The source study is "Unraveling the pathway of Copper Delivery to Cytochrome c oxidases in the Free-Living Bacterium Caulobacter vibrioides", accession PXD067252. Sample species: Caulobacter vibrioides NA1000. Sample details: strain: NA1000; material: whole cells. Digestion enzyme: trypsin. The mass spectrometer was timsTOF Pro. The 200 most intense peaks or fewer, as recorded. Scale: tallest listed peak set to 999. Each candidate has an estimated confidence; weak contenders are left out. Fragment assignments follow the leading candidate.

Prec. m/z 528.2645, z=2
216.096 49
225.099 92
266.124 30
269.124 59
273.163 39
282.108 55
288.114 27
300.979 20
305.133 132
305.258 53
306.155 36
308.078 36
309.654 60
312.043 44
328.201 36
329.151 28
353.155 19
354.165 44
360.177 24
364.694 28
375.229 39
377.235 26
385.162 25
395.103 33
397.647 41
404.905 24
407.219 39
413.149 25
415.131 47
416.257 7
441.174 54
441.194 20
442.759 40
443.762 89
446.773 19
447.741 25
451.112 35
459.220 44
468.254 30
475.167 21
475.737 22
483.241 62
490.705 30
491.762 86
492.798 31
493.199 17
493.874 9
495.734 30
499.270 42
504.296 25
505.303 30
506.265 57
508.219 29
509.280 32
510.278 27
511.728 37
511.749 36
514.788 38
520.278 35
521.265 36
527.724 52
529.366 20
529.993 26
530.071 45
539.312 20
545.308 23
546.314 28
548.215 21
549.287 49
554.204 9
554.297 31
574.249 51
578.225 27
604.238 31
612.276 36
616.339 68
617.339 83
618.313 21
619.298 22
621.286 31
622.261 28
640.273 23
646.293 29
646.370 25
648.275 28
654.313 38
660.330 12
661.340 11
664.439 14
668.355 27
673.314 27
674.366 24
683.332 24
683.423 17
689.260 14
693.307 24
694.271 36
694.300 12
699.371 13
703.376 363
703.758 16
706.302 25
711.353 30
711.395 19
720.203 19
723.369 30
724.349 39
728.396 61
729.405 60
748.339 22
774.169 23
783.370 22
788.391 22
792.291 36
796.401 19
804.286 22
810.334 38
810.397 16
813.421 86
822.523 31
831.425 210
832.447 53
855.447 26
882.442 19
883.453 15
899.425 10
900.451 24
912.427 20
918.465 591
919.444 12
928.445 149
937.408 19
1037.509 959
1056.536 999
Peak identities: y(4) at 416.257 | y(5) at 545.308 | y(6) at 616.339 | y(7) at 703.376 | y(8) at 831.425 | y(9) at 918.465 | b(2) at 225.099 | b(3) at 353.155 | b(6) at 640.273 | y(3)-NH3 at 328.201 | y(8)-H2O at 813.421 | y(8)-H2O^2+ at 407.219 | y(9)-H2O at 900.451 | b(6)-H2O at 622.261 | b(7)-H2O at 693.307 | b(7)-NH3 at 694.271 | a(6) at 612.276
Shortlist: {"HSQSAQ[+0.9840]AVAR": "99%"}
Elemental formula: C42H70N16O16
Share of listed intensity explained: 23%
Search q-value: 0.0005
Source protein: L-methionine gamma-lyase (CCNA_03271, A0A0H3CCV9)
Residues: 267-276
Organism: Caulobacter vibrioides